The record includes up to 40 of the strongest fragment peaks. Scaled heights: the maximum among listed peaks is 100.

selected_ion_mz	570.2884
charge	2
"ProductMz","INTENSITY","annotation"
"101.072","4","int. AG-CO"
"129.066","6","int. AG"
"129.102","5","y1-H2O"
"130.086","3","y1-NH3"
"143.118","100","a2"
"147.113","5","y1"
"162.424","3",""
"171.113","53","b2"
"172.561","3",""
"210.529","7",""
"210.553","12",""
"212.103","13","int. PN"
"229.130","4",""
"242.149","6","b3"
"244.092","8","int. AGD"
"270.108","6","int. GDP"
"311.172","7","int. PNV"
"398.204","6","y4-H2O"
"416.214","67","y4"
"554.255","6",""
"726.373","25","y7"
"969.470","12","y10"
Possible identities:
  AVAGDPNVPGDK (90%)
Mods: none | Elemental formula: C48H78N14O18 | Theoretical neutral mass: 1138.5619 Da | Precursor mass error: +0.3 ppm | Intensity explained: 91% | From protein: ATP synthase subunit delta (atpH, Q0K5M4) | Protein's organism: Cupriavidus necator | Measured neutral mass: 1138.562 Da | Order taken from the database: A1-V2, G4-D5, P6-V8, P9-D11

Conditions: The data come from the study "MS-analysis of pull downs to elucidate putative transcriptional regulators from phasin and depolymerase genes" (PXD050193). The sample analysed here came from Cupriavidus necator H16. Sample details: strain: Re2058/pCB113 (derived from H16); material: promoter pull-down eluate from crude protein extract; medium: mineral salts medium with canola oil and urea; treatment: promoter DNA pull-down. Protease for the digest: trypsin. Source instrument: Q Exactive HF. Note that fragments of known charge are reported as if singly charged.